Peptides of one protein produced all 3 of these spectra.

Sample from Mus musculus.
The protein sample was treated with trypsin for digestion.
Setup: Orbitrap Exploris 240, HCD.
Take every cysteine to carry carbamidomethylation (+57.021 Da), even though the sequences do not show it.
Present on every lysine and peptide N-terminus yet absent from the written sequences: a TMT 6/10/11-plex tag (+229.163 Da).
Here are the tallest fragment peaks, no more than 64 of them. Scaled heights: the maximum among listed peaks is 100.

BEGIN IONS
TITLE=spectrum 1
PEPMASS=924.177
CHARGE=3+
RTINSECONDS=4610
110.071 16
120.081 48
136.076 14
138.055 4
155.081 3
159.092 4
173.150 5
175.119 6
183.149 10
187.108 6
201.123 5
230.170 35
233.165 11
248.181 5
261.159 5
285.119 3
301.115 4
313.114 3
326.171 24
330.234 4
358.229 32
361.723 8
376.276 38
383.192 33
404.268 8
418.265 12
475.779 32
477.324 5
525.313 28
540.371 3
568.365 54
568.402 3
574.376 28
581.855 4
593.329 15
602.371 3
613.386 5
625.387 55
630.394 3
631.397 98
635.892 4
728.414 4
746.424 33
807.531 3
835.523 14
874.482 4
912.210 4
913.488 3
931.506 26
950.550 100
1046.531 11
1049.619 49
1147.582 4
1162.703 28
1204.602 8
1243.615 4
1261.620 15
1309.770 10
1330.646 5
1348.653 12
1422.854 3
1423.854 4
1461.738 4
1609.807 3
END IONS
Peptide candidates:
1) QPLGPIDVLFLSGGTDGQDGPTK (prob. 0.99)
Fragment annotation:
F immonium 120.081
int(GP) 155.081
int(LS) 201.123
cleaved tag 230.170
int(LF-CO) 233.165
int(LF) 261.159
int(DGQ) 301.115
int(PID) 326.171
a1+ 330.234
b1+ 358.229
y1+ 376.276
int(GPID) 383.192
y2+ 477.324
a3+ 540.371
b3+ 568.365
y3+ 574.376
int(PLGPID) 593.329
y4-H2O+ 613.386
b4+ 625.387
y4+ 631.397
y5-H2O+ 728.414
y5+ 746.424
a6+ 807.531
b6+ 835.523
y6+ 874.482
y7-H2O+ 913.488
y7+ 931.506
b7+ 950.550
y8+ 1046.531
b8+ 1049.619
y9+ 1147.582
b9+ 1162.703
y10+ 1204.602
y11-H2O+ 1243.615
y11+ 1261.620
b10+ 1309.770
y12-H2O+ 1330.646
y12+ 1348.653
b11+ 1422.854
b11+ 13C 1423.854
y13+ 1461.738

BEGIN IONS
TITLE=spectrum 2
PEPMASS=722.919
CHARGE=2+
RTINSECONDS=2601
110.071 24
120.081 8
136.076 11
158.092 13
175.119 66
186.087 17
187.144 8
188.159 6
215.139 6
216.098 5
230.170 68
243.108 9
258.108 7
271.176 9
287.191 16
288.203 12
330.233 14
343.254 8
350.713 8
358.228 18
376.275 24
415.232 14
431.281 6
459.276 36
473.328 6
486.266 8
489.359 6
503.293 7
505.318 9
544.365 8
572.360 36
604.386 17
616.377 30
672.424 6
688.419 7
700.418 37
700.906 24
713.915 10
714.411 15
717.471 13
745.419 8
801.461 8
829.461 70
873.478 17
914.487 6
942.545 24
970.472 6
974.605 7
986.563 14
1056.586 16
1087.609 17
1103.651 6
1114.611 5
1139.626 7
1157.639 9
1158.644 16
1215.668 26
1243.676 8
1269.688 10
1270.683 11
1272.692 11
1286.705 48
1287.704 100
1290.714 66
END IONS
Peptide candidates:
1) GATIQELNTIR (prob. 0.99)
Fragment annotation:
y1-NH3+ 158.092
y1+ 175.119
int(TI-CO) 187.144
int(TI) 215.139
int(NT) 216.098
cleaved tag 230.170
int(QE) 258.108
y2-NH3+ 271.176
b1+ 287.191
y2+ 288.203
a2+ 330.233
b2+ 358.228
a3+ 431.281
b3+ 459.276
y4-NH3+ 486.266
y4+ 503.293
a4+ 544.365
b4+ 572.360
y5+ 616.377
a5+ 672.424
b5+ 700.418
prec-H2O++ 713.915
prec-NH3++ 714.411
y6+ 745.419
a6+ 801.461
b6+ 829.461
y7+ 873.478
b7+ 942.545
y8+ 986.563
b8+ 1056.586
y9+ 1087.609
b9-H2O+ 1139.626
b9+ 1157.639
y10+ 1158.644

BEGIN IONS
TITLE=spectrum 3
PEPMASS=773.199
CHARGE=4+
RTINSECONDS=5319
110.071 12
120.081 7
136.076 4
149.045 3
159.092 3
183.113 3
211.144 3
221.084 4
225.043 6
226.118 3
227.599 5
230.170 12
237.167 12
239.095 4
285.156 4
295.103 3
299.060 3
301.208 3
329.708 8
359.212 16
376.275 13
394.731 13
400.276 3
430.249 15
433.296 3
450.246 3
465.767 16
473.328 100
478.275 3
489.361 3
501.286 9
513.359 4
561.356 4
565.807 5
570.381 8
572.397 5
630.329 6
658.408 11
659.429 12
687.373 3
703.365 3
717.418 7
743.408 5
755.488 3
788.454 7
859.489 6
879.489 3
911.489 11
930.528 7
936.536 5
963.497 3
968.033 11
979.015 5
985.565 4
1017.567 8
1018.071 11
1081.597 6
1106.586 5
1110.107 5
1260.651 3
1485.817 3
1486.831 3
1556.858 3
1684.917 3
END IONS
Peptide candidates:
1) AVLGM(ox)AAAAEELLAQHLVQGVISVPK (prob. 0.99)
Fragment annotation:
H immonium 110.071
cleaved tag 230.170
y2++ 237.167
int(VQG) 285.156
b1+ 301.208
y1+ 376.275
b2+ 400.276
int(LAQH) 450.246
y2+ 473.328
int(QHLV) 478.275
b3+ 513.359
b4+ 570.381
y3+ 572.397
y4+ 659.429
b5+ 717.418
y5-NH3+ 755.488
b6+ 788.454
b7+ 859.489
b16++ 911.489
b8+ 930.528
b17++ 968.033
b18++ 1017.567
b18++ 13C 1018.071
b19++ 1081.597
b20++ 1110.107
b13+ 1485.817
b13+ 13C 1486.831
b14+ 1556.858
b15+ 1684.917

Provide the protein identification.
Glycerate kinase (Glyctk, Q8QZY2).

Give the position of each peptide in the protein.
AVLGMAAAAEELLAQHLVQGVISVPK (89-114), GATIQELNTIR (206-216), QPLGPIDVLFLSGGTDGQDGPTK (437-459).

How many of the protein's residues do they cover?
11% (60 of 523 residues).